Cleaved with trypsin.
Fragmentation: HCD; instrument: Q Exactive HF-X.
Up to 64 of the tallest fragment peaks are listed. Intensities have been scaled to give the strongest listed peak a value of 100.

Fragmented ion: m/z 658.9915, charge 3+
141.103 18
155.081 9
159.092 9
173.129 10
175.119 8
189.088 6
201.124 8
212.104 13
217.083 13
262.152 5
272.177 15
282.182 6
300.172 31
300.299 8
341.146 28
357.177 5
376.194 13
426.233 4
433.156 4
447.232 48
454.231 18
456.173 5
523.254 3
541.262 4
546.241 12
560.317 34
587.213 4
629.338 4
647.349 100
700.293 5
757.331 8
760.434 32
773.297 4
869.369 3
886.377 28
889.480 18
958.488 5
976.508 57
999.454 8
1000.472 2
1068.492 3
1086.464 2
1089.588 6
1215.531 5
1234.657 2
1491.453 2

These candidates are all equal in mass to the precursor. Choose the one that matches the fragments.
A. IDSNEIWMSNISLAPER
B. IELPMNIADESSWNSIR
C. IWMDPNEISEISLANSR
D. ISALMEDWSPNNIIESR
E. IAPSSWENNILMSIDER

C, peptide IWMDPNEISEISLANSR. Matching the b and y ions to the spectrum gives 1 for A, 1 for B, 16 for C, 3 for D and 4 for E.

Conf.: confident
Interpreted peaks: 159.09 (W immonium), 173.13 (internal IS-CO), 175.12 (y(1)), 189.09 (internal SE-CO), 201.12 (internal IS), 212.10 (internal PN), 217.08 (internal SE), 262.15 (y(2)), 272.18 (a(2)), 300.17 (b(2)), 341.15 (internal PNE), 357.18 (internal NEI), 376.19 (y(3)), 433.16 (internal WMD), 447.23 (y(4)), 454.23 (internal PNEI), 456.17 (internal DPNE), 541.26 (internal PNEIS), 546.24 (b(4)), 560.32 (y(5)), 629.34 (y(6)-H2O), 647.35 (y(6)), 757.33 (b(6)), 760.43 (y(7)), 886.38 (b(7)), 889.48 (y(8)), 976.51 (y(9)), 999.45 (b(8)), 1068.49 (b(9)-H2O), 1089.59 (y(10)), 1215.53 (b(10))